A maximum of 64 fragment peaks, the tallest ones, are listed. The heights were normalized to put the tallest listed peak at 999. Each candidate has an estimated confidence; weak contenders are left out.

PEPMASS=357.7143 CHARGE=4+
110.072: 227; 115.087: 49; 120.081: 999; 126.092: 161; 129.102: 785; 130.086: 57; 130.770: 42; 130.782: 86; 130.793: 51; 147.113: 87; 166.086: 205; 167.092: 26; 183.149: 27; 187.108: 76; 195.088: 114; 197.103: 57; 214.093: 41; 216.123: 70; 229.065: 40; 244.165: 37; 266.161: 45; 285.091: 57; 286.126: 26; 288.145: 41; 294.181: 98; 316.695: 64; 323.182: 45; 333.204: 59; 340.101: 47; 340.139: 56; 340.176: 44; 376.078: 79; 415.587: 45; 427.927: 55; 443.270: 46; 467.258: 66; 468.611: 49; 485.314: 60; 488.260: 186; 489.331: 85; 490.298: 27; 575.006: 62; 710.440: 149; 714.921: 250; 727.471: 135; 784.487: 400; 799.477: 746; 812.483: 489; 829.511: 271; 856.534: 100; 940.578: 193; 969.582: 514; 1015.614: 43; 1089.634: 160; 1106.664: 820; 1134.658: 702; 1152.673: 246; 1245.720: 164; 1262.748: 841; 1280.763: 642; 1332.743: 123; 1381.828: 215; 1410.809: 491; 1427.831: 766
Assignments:
immonium F 120.08
b12 1262.75
a11 1106.66
precursor 1427.83
b11 1134.66
b8 812.48
a8 784.49
immonium H 110.07
y1 166.09
b9 940.58
y4 488.26
b12-NH3 1245.72
y2 294.18
y3^2 216.12
b10^3 333.20
b2-NH3 197.10
int KGH 323.18
b10-H2O^2 490.30
Best candidate: GRKSRGLGKGHKF
Estimated confidence: good
Modifications: none
Calculated monoisotopic mass: 1426.8269 Da
Precursor mass error: +0.8 ppm
Matched intensity: 49%
Backbone bonds with an ion: 5 of 12
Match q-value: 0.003
Source protein: Large ribosomal subunit protein eL15 (RPL15, P61313)
Organism: Homo sapiens
Precursor neutral mass: 1426.828 Da
Order not shown by the fragments: G1-G8

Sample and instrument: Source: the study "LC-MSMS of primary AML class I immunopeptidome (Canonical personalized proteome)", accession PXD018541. The sample is from Homo sapiens. Sample details: material: leukemic blasts; clinical group: acute myeloid leukemia; extract: MHC class I peptides. These are peptides measured without any protease digest. Spectrometer: Q Exactive HF.